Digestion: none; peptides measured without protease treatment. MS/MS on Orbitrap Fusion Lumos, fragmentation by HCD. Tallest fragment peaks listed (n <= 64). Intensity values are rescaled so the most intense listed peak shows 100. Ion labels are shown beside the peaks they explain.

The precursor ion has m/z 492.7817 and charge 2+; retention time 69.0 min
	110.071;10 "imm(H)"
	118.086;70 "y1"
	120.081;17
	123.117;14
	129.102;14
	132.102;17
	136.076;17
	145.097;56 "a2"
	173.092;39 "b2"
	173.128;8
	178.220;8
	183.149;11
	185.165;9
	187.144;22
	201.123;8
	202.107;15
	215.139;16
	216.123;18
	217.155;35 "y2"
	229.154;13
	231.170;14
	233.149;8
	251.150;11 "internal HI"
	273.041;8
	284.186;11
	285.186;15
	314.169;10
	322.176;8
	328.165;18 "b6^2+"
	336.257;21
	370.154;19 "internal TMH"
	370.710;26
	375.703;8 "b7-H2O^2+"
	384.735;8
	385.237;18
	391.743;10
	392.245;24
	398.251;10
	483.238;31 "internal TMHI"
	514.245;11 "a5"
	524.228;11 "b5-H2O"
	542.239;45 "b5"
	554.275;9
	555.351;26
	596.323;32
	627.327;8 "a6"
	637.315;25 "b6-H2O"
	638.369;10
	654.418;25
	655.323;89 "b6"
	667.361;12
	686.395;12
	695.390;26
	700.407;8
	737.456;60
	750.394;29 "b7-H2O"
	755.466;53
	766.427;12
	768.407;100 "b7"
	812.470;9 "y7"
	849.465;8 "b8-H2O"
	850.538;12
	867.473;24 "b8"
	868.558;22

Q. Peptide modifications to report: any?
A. No, nothing to report.

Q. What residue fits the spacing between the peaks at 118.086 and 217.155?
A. Gap 99.069: valine (V), residue mass 99.068.

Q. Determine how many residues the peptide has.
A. Peptide length = 9 residues.

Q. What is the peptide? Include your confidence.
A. TATMHILVV (0.99)